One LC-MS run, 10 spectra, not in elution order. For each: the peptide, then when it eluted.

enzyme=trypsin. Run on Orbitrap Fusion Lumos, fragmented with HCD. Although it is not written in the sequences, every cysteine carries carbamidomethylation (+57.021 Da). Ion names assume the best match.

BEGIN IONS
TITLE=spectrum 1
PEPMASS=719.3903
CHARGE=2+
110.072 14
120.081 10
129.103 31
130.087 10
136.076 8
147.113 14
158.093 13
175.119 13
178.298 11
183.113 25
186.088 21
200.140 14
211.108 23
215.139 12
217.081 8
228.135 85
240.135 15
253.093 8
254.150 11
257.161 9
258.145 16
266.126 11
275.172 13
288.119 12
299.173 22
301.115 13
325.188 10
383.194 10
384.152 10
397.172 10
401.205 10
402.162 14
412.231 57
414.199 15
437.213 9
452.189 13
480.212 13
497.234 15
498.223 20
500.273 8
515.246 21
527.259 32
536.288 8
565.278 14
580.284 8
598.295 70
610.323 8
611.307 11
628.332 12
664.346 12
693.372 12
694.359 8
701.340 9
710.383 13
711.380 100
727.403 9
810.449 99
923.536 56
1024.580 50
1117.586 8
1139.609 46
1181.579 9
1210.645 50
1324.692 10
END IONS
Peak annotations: 147.11 y1, 275.17 y2, 412.23 y3, 527.26 y4, 598.30 y5, 711.38 y6, 810.45 y7, 923.54 y8, 1024.58 y9, 1139.61 y10, 1210.65 y11, 1324.69 y12, 228.14 b2, 299.17 b3, 414.20 b4, 515.25 b5, 628.33 b6, 727.40 b7, 129.10 y1-H2O, 130.09 y1-NH3, 257.16 y2-H2O, 258.15 y2-NH3, 580.28 y5-H2O, 693.37 y6-H2O, 694.36 y6-NH3, 211.11 b2-NH3, 397.17 b4-NH3, 497.23 b5-H2O, 498.22 b5-NH3, 610.32 b6-H2O, 611.31 b6-NH3, 200.14 a2, 710.38 prec-H2O^2, 158.09 int. NA-CO, 186.09 int. NA, 215.14 int. TL, 217.08 int. DT, 253.09 int. DH, 266.13 int. HQ, 288.12 int. ADT, 301.12 int. NAD, 401.21 int. ADTL, 402.16 int. NADT, 437.21 int. IADH, 452.19 int. ADHQ, 110.07 Imm-H
Best hit: LNADTLVIADHQK - 0.99
Eluted at 26.1 min

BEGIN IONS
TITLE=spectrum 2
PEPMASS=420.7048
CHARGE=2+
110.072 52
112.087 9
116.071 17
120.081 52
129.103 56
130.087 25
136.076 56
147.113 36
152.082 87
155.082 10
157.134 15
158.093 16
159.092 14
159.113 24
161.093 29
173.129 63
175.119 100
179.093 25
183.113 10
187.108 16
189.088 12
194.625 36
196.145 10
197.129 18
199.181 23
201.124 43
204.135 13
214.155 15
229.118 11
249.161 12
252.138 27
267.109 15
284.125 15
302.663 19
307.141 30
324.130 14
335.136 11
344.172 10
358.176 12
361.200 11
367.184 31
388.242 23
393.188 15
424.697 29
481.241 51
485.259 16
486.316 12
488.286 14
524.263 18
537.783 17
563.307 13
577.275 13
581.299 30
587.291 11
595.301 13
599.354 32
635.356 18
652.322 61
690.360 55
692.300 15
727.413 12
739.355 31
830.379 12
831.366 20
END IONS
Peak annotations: 175.12 y1, 361.20 y2, 524.26 y3, 595.30 y4, 652.32 y5, 739.36 y6, 189.09 b2, 158.09 y1-NH3, 344.17 y2-NH3, 161.09 a2, 112.09 Imm-R-NH3, 136.08 Imm-Y, 159.09 Imm-W
Best hit: TSGAYWR - 0.99
Eluted at 19.2 min

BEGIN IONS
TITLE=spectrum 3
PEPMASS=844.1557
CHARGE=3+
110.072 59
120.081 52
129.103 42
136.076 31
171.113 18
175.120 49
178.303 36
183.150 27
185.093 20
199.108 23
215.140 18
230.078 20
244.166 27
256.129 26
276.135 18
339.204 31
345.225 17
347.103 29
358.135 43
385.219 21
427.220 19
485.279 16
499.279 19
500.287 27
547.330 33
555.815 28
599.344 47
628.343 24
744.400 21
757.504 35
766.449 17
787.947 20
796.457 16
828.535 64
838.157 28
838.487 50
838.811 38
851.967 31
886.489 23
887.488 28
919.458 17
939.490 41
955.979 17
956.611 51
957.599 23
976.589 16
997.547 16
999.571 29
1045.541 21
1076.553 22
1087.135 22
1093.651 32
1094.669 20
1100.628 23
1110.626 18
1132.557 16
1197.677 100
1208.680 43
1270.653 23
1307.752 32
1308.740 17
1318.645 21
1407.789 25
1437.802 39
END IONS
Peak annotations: 175.12 y1, 757.50 y7, 828.54 y8, 1093.65 y10, 547.33 y10^2, 1208.68 y11, 1307.75 y12, 385.22 b3, 628.34 b5, 997.55 b9, 499.28 b9^2, 1110.63 b10, 555.82 b10^2, 1437.80 b13, 787.95 b14^2, 851.97 b15^2, 887.49 b16^2, 838.16 prec-H2O^3, 838.49 prec-NH3^3, 110.07 Imm-H
Best hit: RLDKDQAAVLLVDHQAGLLSLVR - 0.99
Eluted at 53.2 min

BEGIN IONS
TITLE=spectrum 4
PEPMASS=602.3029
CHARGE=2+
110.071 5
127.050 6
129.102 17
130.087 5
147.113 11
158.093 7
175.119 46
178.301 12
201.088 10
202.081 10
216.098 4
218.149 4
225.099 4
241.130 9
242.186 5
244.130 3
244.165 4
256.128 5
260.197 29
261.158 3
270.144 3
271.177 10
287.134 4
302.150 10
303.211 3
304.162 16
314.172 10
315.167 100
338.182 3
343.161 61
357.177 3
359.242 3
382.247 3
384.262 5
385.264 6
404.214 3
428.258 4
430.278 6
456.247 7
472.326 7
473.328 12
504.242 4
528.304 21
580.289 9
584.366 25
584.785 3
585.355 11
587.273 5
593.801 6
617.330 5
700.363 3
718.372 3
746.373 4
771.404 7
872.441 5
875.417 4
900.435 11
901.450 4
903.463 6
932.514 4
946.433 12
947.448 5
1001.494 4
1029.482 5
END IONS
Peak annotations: 175.12 y1, 304.16 y2, 504.24 y4, 617.33 y5, 746.37 y6, 875.42 y7, 946.43 y8, 587.27 b5, 700.36 b6, 771.40 b7, 900.44 b8, 1029.48 b9, 158.09 y1-NH3, 287.13 y2-NH3, 241.13 b2-NH3, 1001.49 a9, 314.17 int. ELA
Best hit: TRAEELAEER - 0.99
Eluted at 14.2 min

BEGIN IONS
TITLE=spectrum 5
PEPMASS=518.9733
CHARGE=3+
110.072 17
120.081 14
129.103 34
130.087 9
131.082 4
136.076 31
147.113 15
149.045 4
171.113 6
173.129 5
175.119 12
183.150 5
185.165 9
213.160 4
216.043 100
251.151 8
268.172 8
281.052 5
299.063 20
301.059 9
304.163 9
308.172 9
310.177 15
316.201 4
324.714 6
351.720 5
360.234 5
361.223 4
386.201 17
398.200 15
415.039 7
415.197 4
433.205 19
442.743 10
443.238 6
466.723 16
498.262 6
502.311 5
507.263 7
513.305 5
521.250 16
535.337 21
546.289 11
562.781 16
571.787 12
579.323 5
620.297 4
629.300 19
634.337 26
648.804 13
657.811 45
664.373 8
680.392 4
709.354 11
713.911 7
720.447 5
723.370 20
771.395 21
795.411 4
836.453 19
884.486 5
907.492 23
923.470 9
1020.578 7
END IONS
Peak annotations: 147.11 y1, 310.18 y2, 723.37 y6, 836.45 y7, 907.49 y8, 1020.58 y9, 579.32 y10^2, 664.37 y12^2, 713.91 y13^2, 535.34 b5, 268.17 b5^2, 324.71 b6^2, 360.23 b7^2, 502.31 b10^2, 129.10 y1-H2O, 130.09 y1-NH3, 316.20 b6-NH3^2, 351.72 b7-NH3^2, 308.17 int. IGH, 110.07 Imm-H, 136.08 Imm-Y
Best hit: KVIGHLALGNLEYK - 0.99
Eluted at 31.9 min

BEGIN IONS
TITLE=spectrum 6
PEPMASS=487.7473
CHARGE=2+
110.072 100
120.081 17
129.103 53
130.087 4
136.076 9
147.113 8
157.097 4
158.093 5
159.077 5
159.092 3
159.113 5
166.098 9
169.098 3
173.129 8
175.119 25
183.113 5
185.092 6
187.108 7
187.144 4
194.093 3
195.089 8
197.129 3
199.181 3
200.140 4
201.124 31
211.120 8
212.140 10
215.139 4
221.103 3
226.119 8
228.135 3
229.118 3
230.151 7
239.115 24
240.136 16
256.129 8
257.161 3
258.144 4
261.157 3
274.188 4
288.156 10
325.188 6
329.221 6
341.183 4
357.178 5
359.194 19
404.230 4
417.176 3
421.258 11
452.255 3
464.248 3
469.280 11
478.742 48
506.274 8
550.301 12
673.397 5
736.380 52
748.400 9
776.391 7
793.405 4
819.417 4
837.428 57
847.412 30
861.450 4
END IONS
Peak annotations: 175.12 y1, 274.19 y2, 421.26 y3, 550.30 y4, 736.38 y5, 837.43 y6, 239.12 b2, 158.09 y1-NH3, 257.16 y2-NH3, 404.23 y3-NH3, 819.42 y6-H2O, 221.10 b2-H2O, 211.12 a2, 478.74 prec-H2O^2, 417.18 int. TWE, 110.07 Imm-H, 120.08 Imm-F, 159.09 Imm-W
Best hit: HTWEFVR - 0.99
Eluted at 26.2 min

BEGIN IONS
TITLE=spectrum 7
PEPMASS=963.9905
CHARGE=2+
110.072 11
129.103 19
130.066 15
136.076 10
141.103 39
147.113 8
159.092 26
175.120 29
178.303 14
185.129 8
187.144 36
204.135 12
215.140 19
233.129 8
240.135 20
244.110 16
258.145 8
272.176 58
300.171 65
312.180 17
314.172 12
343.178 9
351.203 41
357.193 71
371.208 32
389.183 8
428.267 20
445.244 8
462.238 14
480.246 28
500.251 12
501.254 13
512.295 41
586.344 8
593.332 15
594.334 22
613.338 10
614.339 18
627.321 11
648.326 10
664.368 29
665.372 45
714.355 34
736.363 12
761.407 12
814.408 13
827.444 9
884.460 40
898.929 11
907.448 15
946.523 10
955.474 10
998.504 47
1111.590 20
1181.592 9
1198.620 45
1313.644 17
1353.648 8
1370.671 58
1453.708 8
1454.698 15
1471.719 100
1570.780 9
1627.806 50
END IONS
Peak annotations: 175.12 y1, 312.18 y2, 512.30 y4, 627.32 y5, 714.36 y6, 827.44 y7, 884.46 y8, 998.50 y9, 1111.59 y10, 1198.62 y11, 1313.64 y12, 1370.67 y13, 1471.72 y14, 736.36 y14^2, 1570.78 y15, 1627.81 y16, 814.41 y16^2, 907.45 y17^2, 300.17 b2, 357.19 b3, 1181.59 y11-NH3, 648.33 y12-H2O^2, 1353.65 y13-NH3, 1453.71 y14-H2O, 1454.70 y14-NH3, 898.93 y17-NH3^2, 272.18 a2, 955.47 prec-NH3^2, 240.14 int. GVT-H2O, 244.11 int. WG, 258.15 int. GVT, 343.18 int. WGV, 110.07 Imm-H, 159.09 Imm-W
Best hit: IWGVTGDSLNGLSDSLHR - 0.99
Eluted at 50.0 min

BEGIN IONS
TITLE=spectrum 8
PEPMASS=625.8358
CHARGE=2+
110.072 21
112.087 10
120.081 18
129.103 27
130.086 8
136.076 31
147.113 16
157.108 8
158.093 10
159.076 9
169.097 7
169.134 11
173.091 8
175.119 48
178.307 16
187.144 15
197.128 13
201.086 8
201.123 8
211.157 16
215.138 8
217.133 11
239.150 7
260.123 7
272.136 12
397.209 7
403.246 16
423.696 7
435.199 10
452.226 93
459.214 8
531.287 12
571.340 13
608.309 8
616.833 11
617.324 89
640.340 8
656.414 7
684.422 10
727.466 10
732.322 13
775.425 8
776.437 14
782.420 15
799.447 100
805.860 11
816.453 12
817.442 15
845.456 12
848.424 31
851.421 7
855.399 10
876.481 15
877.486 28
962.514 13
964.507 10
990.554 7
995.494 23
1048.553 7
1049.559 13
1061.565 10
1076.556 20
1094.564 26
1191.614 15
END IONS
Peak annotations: 175.12 y1, 452.23 y3, 848.42 y7, 995.49 y8, 1094.56 y9, 403.25 b3, 571.34 b5, 684.42 b6, 799.45 b7, 962.51 b8, 1076.56 b9, 157.11 y1-H2O, 158.09 y1-NH3, 272.14 y2-NH3, 435.20 y3-NH3, 239.15 b2-NH3, 782.42 b7-NH3, 1048.55 a9, 616.83 prec-H2O^2, 617.32 prec-NH3^2, 169.10 int. PA, 397.21 int. PAID, 112.09 Imm-R-NH3, 120.08 Imm-F, 136.08 Imm-Y
Best hit: RVFPAIDYNR - 0.99
Eluted at 28.1 min

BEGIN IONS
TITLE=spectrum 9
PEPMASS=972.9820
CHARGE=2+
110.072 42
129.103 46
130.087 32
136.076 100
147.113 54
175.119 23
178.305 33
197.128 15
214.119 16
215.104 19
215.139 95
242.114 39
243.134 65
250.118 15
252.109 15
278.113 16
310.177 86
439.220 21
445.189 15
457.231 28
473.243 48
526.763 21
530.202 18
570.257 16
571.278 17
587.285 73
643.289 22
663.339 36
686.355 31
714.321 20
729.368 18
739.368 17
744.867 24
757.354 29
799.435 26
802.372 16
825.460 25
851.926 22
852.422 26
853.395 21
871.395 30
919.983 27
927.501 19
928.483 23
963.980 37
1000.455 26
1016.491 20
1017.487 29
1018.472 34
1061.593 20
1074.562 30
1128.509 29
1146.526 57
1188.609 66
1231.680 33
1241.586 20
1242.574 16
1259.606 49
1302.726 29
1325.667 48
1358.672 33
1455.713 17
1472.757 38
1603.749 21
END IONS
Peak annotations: 147.11 y1, 310.18 y2, 473.24 y3, 587.29 y4, 686.36 y5, 799.44 y6, 927.50 y7, 1074.56 y8, 1188.61 y9, 1325.67 y10, 663.34 y10^2, 744.87 y11^2, 1603.75 y12, 802.37 y12^2, 851.93 y13^2, 243.13 b2, 457.23 b4, 757.35 b6, 871.40 b7, 1018.47 b8, 1146.53 b9, 1259.61 b10, 1358.67 b11, 129.10 y1-H2O, 130.09 y1-NH3, 570.26 y4-NH3, 439.22 b4-H2O, 853.40 b7-H2O, 1000.46 b8-H2O, 1128.51 b9-H2O, 1241.59 b10-H2O, 1242.57 b10-NH3, 1455.71 b12-NH3, 215.14 a2, 963.98 prec-H2O^2, 214.12 int. VN, 215.10 int. VD, 250.12 int. NY-CO, 252.11 int. HN, 278.11 int. NY, 530.20 int. DYHN, 110.07 Imm-H, 136.08 Imm-Y, 852.42 y13^2 M+1
Best hit: EIVDYHNFQLVNYYK - 0.99
Eluted at 49.3 min

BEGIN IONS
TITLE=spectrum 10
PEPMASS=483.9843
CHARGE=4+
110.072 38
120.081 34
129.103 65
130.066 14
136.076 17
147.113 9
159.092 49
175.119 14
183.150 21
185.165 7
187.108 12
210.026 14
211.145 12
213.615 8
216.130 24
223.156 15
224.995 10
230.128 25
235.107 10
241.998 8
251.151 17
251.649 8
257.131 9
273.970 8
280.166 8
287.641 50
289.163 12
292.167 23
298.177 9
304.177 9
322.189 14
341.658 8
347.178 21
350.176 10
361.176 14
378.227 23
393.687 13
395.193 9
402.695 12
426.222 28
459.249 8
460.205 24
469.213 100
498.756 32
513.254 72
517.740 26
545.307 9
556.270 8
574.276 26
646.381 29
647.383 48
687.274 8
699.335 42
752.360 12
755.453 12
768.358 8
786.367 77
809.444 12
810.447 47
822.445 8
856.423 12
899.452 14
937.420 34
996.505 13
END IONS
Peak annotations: 175.12 y1, 289.16 y2, 426.22 y3, 213.62 y3^2, 513.25 y4, 257.13 y4^2, 699.34 y5, 786.37 y6, 393.69 y6^2, 899.45 y7, 996.51 y8, 498.76 y8^2, 556.27 y9^2, 251.15 b2, 322.19 b3, 459.25 b4, 230.13 b4^2, 574.28 b5, 287.64 b5^2, 361.18 b6^2, 937.42 b8, 469.21 b8^2, 517.74 b9^2, 341.66 y5-NH3^2, 768.36 y6-H2O, 304.18 b3-H2O, 402.70 b7-H2O^2, 460.21 b8-H2O^2, 223.16 a2, 183.15 int. PL-CO, 211.15 int. PL, 280.17 int. PLS-H2O, 298.18 int. PLS, 110.07 Imm-H, 120.08 Imm-F, 159.09 Imm-W
Best hit: HIAHDFTDPLSWSHNR - 0.99
Eluted at 33.5 min